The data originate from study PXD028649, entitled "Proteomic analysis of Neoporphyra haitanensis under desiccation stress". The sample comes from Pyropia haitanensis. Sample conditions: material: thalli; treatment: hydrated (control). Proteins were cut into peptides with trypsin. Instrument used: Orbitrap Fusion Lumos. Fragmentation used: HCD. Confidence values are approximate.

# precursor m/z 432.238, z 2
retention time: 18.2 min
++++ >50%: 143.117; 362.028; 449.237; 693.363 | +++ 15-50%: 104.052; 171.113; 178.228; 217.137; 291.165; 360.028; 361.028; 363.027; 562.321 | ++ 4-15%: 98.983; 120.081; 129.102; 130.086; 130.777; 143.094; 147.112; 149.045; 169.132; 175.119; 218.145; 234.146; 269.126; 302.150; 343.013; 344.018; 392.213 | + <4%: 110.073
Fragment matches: y1 at 147.112 | y2 at 234.146 | y3 at 291.165 | y4 at 392.213 | y5 at 449.237 | y6 at 562.321 | y7 at 693.363 | b2 at 171.113 | b3 at 302.150 | y1-H2O at 129.102 | y1-NH3 at 130.086 | a2 at 143.117 | imm. M at 104.052
Leading candidate: GIMIGTGSK
Assignment confidence: 99%
Formula: C36H66N10O12S | Intensity explained: 60% | Backbone bonds with an ion: 7 of 8 | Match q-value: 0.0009 | Protein: Uncharacterized protein (I4F81_008167, A0ACC3C7A1) | Order taken from the database: G1-I2